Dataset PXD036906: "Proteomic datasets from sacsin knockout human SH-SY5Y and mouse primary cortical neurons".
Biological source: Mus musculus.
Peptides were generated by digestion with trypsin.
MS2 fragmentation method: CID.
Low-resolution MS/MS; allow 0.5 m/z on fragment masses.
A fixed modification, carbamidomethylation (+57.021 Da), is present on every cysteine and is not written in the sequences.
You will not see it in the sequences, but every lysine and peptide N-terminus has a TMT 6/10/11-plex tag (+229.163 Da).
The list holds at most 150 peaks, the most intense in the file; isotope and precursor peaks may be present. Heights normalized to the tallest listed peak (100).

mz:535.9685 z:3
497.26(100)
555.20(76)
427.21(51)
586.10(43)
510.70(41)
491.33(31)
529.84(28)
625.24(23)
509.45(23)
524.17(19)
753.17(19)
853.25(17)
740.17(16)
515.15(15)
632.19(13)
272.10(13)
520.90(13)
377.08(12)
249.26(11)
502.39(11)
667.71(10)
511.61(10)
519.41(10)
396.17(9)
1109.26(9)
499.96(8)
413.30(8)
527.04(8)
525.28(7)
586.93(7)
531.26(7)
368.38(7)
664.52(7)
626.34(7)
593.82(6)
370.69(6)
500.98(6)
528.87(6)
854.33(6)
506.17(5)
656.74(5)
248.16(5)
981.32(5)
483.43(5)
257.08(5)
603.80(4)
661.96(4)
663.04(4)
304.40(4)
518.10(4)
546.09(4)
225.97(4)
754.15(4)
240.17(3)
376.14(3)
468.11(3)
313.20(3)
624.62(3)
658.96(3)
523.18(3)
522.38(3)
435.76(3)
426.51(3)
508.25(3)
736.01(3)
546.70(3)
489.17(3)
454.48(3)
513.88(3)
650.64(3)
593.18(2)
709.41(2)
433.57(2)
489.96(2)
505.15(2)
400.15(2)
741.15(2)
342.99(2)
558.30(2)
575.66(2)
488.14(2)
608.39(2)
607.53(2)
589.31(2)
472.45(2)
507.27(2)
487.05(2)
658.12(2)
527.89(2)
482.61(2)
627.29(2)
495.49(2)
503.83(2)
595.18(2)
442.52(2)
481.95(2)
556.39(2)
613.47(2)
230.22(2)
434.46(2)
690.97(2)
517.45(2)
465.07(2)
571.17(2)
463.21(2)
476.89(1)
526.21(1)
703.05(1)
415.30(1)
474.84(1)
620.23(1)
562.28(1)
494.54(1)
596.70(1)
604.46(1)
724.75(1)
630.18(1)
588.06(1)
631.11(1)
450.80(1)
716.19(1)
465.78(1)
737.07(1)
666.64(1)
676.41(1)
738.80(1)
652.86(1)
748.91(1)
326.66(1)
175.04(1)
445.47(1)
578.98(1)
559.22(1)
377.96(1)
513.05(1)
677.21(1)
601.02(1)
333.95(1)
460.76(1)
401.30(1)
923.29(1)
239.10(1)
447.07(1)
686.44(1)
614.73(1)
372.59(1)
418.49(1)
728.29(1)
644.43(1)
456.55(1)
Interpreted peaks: 272.10 is y2, 377.08 is y6^2, 400.15 is y3, 427.21 is b7^2, 433.57 is y7^2, 491.33 is b8^2, 497.26 is y4, 510.70 is y9^2, 515.15 is b3, 529.84 is precursor-18^3, 555.20 is b9^2, 586.10 is b4, 586.93 is b4+i, 625.24 is y5, 626.34 is y5+i, 667.71 is b11^2, 740.17 is b6, 741.15 is b6+i, 753.17 is y6, 754.15 is y6+i, 853.25 is b7, 854.33 is b7+i, 981.32 is b8, 1109.26 is b9
Proposed peptides:
1. VGEAPGLQQPQPR (very high, 99%)
Mods: only the fixed ones; Elemental formula: C67[13C]4H117N20[15N]O21; Theoretical neutral mass: 1604.8837 Da; Intensity explained: 56%; Protein match: Tyrosine-protein kinase ABL2 (Abl2, Q4JIM5); Observed mass: 1604.884 Da; Residues the ladder does not order: V1-E3, P5-G6, P12-R13